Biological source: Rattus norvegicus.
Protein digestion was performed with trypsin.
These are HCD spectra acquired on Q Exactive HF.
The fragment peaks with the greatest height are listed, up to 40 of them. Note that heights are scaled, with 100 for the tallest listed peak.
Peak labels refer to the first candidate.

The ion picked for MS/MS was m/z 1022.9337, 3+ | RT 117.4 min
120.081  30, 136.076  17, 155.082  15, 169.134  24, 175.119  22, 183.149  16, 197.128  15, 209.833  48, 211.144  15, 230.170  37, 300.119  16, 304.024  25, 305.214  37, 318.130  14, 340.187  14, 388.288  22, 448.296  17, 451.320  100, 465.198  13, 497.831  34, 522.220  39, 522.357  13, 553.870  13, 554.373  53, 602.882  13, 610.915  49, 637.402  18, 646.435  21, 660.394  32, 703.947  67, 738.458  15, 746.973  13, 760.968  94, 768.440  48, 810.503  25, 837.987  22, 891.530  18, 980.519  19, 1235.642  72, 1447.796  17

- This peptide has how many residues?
  The peptide is 23 residues long.

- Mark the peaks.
  y1+ 175.119
y6+ 768.440
y8+ 980.519
y11+ 1235.642
y13+ 1447.796
b3++ 448.296
b4++ 497.831
b5++ 554.373
b6++ 610.915
b7++ 646.435
b8++ 703.947
b9++ 760.968
b10++ 810.503
int. PG 155.082
int. VP-CO 169.134
int. VP 197.128
Imm-F 120.081
Imm-Y 136.076
whole tag 305.214

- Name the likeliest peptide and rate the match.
  [+304.2071]-K[+304.2071]GTVLLADNVIVPGTPDFLAYVR
Assignment confidence: 99%

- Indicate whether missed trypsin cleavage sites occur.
  It contains 1, located after K1.

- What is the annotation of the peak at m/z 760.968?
  m/z 760.968 is assigned as b9++, that is, the first 9 residues (KGTVLLADN), charge 2+.

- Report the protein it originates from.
  Catechol O-methyltransferase (Comt, P22734), residues 205 to 227.